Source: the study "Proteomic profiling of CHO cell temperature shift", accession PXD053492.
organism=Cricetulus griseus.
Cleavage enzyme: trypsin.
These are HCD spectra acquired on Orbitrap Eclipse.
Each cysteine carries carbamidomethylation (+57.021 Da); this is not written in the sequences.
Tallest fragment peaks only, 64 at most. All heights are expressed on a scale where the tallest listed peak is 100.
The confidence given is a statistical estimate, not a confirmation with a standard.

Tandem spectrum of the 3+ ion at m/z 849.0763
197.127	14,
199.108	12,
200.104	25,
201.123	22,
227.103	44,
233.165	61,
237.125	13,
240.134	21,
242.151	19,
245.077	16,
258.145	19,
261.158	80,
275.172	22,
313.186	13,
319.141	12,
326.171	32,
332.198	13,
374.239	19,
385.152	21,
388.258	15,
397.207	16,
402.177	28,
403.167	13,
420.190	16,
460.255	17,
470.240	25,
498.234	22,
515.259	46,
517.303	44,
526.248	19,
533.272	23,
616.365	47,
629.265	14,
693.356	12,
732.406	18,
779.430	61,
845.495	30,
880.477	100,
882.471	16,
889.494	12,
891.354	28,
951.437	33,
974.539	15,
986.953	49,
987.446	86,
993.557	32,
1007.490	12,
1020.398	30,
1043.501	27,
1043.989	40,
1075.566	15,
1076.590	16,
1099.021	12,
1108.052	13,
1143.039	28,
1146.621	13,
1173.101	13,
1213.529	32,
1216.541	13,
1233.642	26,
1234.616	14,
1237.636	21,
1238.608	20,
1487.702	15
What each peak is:
ion	m/z
y3 +LNK	374.239
y6 +MNI	732.406
y7 +L	845.495
y8 +E	974.539
y9 +T	1075.566
y10 +A	1146.621
y11 +S	1233.642
y17++	951.437
y18++ +A	986.953
y19++ +L	1043.501
y21++ +AQ	1143.039
b2 +LF	261.158
b3 +A	332.198
b4 +Q	460.255
b11	1213.529
y20-NH3++	1099.021
a2	233.165
internal-VSA-H2O	240.134
internal-LAG	242.151
internal-VSA	258.145
internal-AQL	313.186
y18++ iso1	987.446
Best match: LFAQLAGDDMEVSATELMNILNK and a sodium ion in place of a proton (+21.982 Da), position not fixed by the fragments
How sure: 90%
Precursor neutral mass: 2544.207 Da